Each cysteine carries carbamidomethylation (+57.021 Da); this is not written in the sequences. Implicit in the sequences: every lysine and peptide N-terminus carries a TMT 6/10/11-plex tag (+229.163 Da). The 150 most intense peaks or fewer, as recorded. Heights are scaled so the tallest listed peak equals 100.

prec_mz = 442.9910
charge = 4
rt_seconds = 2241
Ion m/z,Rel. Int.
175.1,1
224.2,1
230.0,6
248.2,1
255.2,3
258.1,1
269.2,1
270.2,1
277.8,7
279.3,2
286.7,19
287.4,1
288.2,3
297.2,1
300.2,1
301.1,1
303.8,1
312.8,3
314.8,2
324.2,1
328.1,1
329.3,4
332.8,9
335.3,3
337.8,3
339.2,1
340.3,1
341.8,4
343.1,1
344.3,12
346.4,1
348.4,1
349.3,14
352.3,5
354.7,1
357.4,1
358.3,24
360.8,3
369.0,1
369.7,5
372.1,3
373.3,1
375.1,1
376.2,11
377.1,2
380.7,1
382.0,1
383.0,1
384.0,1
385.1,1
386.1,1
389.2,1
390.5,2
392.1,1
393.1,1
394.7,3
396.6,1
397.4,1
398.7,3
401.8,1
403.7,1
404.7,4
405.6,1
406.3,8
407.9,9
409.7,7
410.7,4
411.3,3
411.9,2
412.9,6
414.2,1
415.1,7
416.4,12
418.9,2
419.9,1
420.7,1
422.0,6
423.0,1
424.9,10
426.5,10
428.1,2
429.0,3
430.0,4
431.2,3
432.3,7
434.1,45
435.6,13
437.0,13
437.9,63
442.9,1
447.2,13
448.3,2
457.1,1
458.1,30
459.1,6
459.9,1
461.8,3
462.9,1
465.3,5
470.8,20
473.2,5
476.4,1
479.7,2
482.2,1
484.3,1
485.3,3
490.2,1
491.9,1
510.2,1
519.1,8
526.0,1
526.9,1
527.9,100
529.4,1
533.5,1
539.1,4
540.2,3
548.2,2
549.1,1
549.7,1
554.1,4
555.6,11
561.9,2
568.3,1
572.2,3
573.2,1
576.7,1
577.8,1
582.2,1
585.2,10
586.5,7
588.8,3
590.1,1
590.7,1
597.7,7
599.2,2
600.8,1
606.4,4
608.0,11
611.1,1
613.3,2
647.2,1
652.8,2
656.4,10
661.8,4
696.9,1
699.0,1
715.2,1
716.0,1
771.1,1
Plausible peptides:
1. VEPCNEHVQAK (confident, 99%)
Elemental formula: C70[13C]8H127N19[15N]2O23S | Monoisotopic mass: 1767.9343 Da | Bonds covered: 5 of 10 | Source protein: Hydroxyacylglutathione hydrolase-like protein (Haghl, Q9DB32) | Position in protein: 186-196 | Taxon: Mus musculus | Measured neutral mass: 1767.935 Da | Order taken from the database: V1-E2, N5-Q9
Marked peaks: 376.2 = y1; 447.2 = y2; 527.9 = y7^2+; 608.0 = y8^2+; 437.9 = y9^3+; 458.1 = b2; 358.3 = b4^2+ or y1-H2O; 470.8 = y6^2+ or b6-H2O^2+; 656.4 = y9^2+ or y4-H2O; 377.1 = y1 iso1; 448.3 = y2 iso1; 459.1 = b2 iso1

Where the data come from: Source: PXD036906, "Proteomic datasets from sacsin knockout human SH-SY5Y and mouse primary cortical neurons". Taxonomy: Mus musculus. Protease: trypsin. Fragment ions were generated by CID. Fragments were measured at unit resolution, so match them within 0.5 m/z.